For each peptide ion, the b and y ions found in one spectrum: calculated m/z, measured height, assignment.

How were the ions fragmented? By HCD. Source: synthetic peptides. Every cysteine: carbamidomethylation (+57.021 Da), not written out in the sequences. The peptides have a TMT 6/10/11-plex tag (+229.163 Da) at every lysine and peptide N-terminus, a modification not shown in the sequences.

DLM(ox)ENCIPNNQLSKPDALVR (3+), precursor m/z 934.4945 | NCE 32
175.119, 412 = y1
345.197, 294 = b1
458.309, 1000 = y4
514.327, 59 = y7^2+
557.843, 118 = y8^2+
605.317, 118 = b3
614.385, 59 = y9^2+
670.388, 412 = y6
678.414, 59 = y10^2+
734.359, 59 = b4
840.983, 647 = y13^2+
848.402, 118 = b5
1008.433, 177 = b6
1027.646, 59 = y7
1034.562, 59 = y16^2+
1114.678, 118 = y8
1121.517, 177 = b7
1172.588, 118 = b16^2+
1227.762, 59 = y9
1680.959, 118 = y13

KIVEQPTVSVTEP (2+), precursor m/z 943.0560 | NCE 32
116.071, 188 = y1
245.113, 24 = y2
346.161, 35 = y3
577.371, 106 = b6^2+
587.428, 118 = b1
627.895, 917 = b7^2+
677.429, 776 = b8^2+
700.512, 82 = b2
720.945, 1000 = b9^2+
770.479, 153 = b10^2+
799.581, 82 = b3
821.003, 200 = b11^2+
885.524, 118 = b12^2+
928.623, 200 = b4
1056.682, 482 = b5
1254.782, 82 = b7
1353.851, 82 = b8
1440.883, 47 = b9
1539.951, 24 = b10

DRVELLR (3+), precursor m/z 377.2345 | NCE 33
175.119, 1000 = y1
201.147, 20 = y3^2+
251.153, 440 = b2^2+
288.203, 370 = y2
300.687, 50 = b3^2+
315.203, 10 = y5^2+
345.197, 370 = b1
365.208, 960 = b4^2+
393.253, 430 = y6^2+
401.287, 670 = y3
421.750, 460 = b5^2+
478.292, 260 = b6^2+
530.330, 470 = y4
629.398, 200 = y5
729.409, 40 = b4
842.493, 30 = b5

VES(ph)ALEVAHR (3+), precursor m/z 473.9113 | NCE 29
156.593, 60 = y2^2+
175.119, 220 = y1
192.111, 90 = y3^2+
241.645, 210 = y4^2+
306.167, 150 = y5^2+
312.178, 240 = y2
329.239, 50 = b1
362.709, 120 = y6^2+
383.215, 860 = y3
398.227, 20 = y7^2+
458.281, 70 = b2
482.283, 1000 = y4
611.326, 870 = y5
696.317, 150 = b4
724.410, 60 = y6
809.401, 120 = b5
938.443, 90 = b6

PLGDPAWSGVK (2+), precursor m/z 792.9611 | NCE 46
327.223, 60 = b1
376.276, 750 = y1
440.307, 220 = b2
475.344, 100 = y2
497.328, 210 = b3
532.366, 210 = y3
612.355, 1000 = b4
619.398, 270 = y4
709.408, 50 = b5
780.445, 120 = b6
805.477, 110 = y5
876.514, 60 = y6
966.525, 30 = b7
973.567, 200 = y7
1110.578, 30 = b9

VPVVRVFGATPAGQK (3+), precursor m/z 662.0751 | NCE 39
329.239, 1000 = b1
365.226, 170 = y5^2+
376.276, 440 = y1
390.768, 120 = b5^2+
415.750, 30 = y6^2+
426.291, 30 = b2
440.303, 20 = b6^2+
504.334, 60 = y2
513.837, 20 = b7^2+
525.360, 180 = b3
542.347, 30 = b8^2+
561.356, 280 = y3
577.866, 30 = b9^2+
624.428, 70 = b4
628.390, 100 = b10^2+
632.393, 170 = y4
676.916, 20 = b11^2+
680.899, 20 = y11^2+
712.435, 50 = b12^2+
729.446, 490 = y5
804.975, 40 = b14^2+
828.493, 900 = y14^2+
830.493, 90 = y6
901.530, 30 = y7
958.552, 50 = y8
1105.620, 50 = y9
1204.689, 30 = y10
1255.772, 20 = b10

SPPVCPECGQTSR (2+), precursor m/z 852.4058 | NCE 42
175.119, 260 = y1
262.151, 110 = y2
317.202, 1000 = b1
363.199, 220 = y3
414.255, 60 = b2
419.180, 10 = y7^2+
467.706, 70 = y8^2+
491.257, 50 = y4
511.308, 10 = b3
547.721, 100 = y9^2+
548.279, 150 = y5
610.376, 220 = b4
645.782, 50 = y11^2+
694.308, 290 = y12^2+
708.309, 390 = y6
770.407, 200 = b5
837.352, 70 = y7
934.405, 670 = y8
996.502, 40 = b7
1094.435, 350 = y9
1193.504, 140 = y10
1290.557, 280 = y11
1387.609, 320 = y12

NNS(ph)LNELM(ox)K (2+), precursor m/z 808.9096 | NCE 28
344.213, 740 = b1
376.276, 1000 = y1
458.256, 580 = b2
523.311, 340 = y2
636.395, 540 = y3
765.438, 270 = y4
852.381, 260 = b5
879.481, 410 = y5
981.424, 410 = b6
992.565, 590 = y6
1094.508, 260 = b7
1241.543, 120 = b8

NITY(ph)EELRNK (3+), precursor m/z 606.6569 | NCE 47
323.714, 70 = y3^2+
344.213, 1000 = b1
376.276, 410 = y1
380.256, 440 = y4^2+
444.777, 80 = y5^2+
457.297, 470 = b2
490.319, 520 = y2
509.298, 30 = y6^2+
558.345, 430 = b3
630.813, 20 = y7^2+
664.826, 10 = b8^2+
681.337, 30 = y8^2+
721.848, 10 = b9^2+
737.879, 20 = y9^2+
759.504, 30 = y4
801.375, 90 = b4
930.417, 120 = b5
1017.589, 10 = y6
1059.460, 80 = b6
1172.544, 20 = b7